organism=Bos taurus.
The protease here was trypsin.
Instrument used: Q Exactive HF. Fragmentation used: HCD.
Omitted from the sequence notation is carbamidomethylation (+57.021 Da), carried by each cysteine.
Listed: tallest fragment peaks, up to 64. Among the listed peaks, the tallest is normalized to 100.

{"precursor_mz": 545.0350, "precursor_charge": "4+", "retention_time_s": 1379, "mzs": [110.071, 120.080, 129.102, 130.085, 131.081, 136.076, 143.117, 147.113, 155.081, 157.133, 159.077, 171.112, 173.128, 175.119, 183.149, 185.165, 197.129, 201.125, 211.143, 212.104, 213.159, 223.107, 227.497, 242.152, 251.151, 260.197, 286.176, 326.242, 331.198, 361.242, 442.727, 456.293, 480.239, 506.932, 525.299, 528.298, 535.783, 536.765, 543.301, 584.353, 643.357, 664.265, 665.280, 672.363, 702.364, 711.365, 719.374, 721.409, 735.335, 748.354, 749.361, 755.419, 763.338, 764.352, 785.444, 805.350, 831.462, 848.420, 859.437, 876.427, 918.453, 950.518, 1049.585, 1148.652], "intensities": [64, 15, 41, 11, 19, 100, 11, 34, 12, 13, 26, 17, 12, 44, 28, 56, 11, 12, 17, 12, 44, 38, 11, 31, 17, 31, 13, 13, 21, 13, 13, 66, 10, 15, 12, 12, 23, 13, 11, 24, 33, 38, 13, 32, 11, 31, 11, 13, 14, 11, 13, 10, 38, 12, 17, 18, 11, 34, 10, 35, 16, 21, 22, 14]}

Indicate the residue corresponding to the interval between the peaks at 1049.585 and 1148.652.
Observed 99.067, residue mass 99.068, matched to valine (V).

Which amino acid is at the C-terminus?
Arginine, written R.

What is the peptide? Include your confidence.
{"ASYNNTQIHVVSAAHQPLAR": "very high"}

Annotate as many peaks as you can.
110.071 → imm. H
131.081 → a2
136.076 → imm. Y
159.077 → b2
175.119 → y1
286.176 → internal VVS
456.293 → y4
525.299 → y10++
543.301 → y15+++
584.353 → y5
643.357 → y12++
721.409 → y6
755.419 → y14-NH3++
950.518 → y9
1049.585 → y10
1148.652 → y11

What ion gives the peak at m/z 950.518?
The annotation at m/z 950.518 is y9, which stands for the last 9 residues (SAAHQPLAR), charge 1+.

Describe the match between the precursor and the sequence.
theoretical_mz=545.0357; error=-1.3 ppm.

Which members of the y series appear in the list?
y1, y4, y5, y6, y9, y10, y11, y12 and y15.